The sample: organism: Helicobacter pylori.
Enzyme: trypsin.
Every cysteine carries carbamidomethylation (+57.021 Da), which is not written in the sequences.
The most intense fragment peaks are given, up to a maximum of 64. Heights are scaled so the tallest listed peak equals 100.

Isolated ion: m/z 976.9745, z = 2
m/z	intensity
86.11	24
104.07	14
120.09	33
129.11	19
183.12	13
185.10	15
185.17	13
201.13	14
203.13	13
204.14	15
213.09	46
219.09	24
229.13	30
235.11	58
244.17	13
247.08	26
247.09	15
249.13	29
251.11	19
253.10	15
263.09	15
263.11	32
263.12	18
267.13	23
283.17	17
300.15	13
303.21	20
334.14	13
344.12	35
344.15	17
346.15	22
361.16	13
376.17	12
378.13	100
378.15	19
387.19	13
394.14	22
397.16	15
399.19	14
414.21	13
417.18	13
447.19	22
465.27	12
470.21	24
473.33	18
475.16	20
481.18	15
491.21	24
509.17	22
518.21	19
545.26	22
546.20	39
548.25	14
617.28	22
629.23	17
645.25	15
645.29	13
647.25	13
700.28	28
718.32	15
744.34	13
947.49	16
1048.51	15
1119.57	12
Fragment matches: a2 (201.13); y2 (204.14); y3 (303.21); y5 (473.33); b4 (491.21); y9 (947.49); y10 (1048.51); y11 (1119.57)
Possible identities:
* IDFDMVIATPDMMAVVGK	0.90
PTMs: none
Chemical formula: C86H141N19O26S3
Calculated monoisotopic mass: 1951.9457 Da
Error: -5.8 ppm
Matched intensity: 10%
Bonds covered: 7 of 17
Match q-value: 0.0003
Protein: Large ribosomal subunit protein uL1 (rplA, P56029)
Protein positions: 110-127
Observed mass: 1951.934 Da
Stretches of unproven order: I1-D4, M5-I7, P10-M13, A14-V15, G17-K18